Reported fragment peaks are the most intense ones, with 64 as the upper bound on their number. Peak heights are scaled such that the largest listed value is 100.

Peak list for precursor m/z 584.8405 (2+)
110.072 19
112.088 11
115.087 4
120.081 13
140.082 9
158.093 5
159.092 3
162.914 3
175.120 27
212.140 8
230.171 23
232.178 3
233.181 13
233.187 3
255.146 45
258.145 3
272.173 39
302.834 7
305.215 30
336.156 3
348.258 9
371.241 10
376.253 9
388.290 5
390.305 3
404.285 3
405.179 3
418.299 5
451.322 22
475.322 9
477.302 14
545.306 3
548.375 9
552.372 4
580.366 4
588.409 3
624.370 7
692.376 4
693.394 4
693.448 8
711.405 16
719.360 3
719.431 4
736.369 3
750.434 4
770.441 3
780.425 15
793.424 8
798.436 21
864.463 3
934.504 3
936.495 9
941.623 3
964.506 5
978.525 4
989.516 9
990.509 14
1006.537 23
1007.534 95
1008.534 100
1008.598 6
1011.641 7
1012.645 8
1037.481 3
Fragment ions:
175.120	y1 +R
272.173	y2 +P
371.241	y3 +V
545.306	y5 +SS
692.376	y6 +F
793.424	y7 +T
376.253	b1 +(tmtpro)-A
477.302	b2 +T
624.370	b3 +F
711.405	b4 +S
798.436	b5 +S
158.093	y1-NH3
255.146	y2-NH3
693.394	b4-H2O
780.425	b5-H2O
348.258	a1
770.441	a5
336.156	int TFS
112.088	R-NH3 immonium
120.081	F immonium
305.215	intact tag
What it could be:
- (tmtpro)-ATFSSVPR, very strong
Modified residues: a TMTpro tag on the N-terminus
Formula: C46[13C]7H86N12[15N]2O15
Matched intensity: 38%
Protein match: Basement membrane-specific heparan sulfate proteoglycan core protein (Hspg2, Q05793)
Location: 1495-1502
Protein's organism: Mus musculus
Measured neutral mass: 1167.666 Da
Residues whose order the peaks leave open: none

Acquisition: Sample from Mus musculus. Experimental condition: run type: fraction series; material: liver; fraction: 40. Protein digestion was performed with trypsin. Precursors were fragmented using HCD; instrument: Orbitrap Exploris 480.